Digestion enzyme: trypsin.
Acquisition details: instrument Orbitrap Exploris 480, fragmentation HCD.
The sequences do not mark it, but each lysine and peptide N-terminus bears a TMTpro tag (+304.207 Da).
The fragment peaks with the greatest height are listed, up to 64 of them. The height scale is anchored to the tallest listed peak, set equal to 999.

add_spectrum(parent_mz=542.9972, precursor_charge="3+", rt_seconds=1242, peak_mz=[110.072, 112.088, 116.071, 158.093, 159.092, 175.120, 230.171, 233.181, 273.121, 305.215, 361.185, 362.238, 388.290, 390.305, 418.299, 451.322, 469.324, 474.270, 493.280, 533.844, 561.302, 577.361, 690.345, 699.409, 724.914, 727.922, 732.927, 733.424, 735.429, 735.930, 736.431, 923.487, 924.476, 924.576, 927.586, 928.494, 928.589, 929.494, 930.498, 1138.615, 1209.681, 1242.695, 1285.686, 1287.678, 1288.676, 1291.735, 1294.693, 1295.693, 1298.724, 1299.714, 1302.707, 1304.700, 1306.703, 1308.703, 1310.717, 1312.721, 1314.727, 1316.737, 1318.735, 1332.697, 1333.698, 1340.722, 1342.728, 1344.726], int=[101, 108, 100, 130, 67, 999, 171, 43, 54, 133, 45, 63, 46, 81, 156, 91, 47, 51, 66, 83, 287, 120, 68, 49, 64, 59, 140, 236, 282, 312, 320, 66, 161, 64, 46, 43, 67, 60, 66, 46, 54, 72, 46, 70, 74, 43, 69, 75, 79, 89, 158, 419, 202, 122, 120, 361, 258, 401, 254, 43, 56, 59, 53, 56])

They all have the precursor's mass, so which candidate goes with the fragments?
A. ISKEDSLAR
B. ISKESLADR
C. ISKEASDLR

Answer: B
b and y ions matched to peaks: 7 for A, 10 for B and 7 for C.

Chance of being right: 99%
What each peak is:
ion	m/z
immonium R-NH3	112.088
y1-NH3+	158.093
y1+	175.120
y2-NH3+	273.121
cleaved tag	305.215
y3+	361.185
a1+	390.305
b1+	418.299
b3++	469.324
y4+	474.270
b4++	533.844
y5+	561.302
b5++	577.361
y6+	690.345
y8+	1209.681